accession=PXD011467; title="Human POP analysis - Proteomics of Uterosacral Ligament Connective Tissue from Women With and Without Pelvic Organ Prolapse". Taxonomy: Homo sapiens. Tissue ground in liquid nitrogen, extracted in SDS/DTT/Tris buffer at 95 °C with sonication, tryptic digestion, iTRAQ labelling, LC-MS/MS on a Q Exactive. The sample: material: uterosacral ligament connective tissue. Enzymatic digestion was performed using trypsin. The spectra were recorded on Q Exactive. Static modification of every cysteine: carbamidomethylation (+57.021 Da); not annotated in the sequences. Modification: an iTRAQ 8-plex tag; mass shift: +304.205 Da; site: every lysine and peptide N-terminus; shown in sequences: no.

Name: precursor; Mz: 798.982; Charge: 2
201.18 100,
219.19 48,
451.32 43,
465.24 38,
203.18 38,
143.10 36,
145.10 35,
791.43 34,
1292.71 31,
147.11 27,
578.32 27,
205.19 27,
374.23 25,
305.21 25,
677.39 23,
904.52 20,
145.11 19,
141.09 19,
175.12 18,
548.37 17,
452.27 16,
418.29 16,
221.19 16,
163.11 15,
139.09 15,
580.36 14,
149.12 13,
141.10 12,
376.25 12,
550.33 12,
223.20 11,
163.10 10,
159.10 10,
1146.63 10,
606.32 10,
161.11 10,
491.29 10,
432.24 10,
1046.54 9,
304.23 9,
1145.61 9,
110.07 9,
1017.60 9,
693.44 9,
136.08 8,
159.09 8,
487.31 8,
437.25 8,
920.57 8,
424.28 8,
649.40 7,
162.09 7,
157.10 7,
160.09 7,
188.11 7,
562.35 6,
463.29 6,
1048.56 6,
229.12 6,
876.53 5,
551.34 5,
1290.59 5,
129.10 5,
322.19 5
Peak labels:
mz,ion
451.32,y1
580.36,y2
693.44,y3
920.57,y5
465.24,b1
578.32,b2
677.39,b3
791.43,b4
904.52,b5
1017.60,b6
562.35,y2-H2O
452.27,y5-NH3^2
437.25,a1
550.33,a2
649.40,a3
876.53,a5
305.21,tag ion
Top hit: CLVNLIEK
Confidence in the match: 0.99
Elemental formula: C57[13C]14H125N17[15N]2O19S
Monoisotopic mass: 1595.9530 Da
Backbone bonds with an ion: 7 of 7
Source protein: Complement factor B (CFB, P00751)
Measured neutral mass: 1595.949 Da
Order taken from the database: none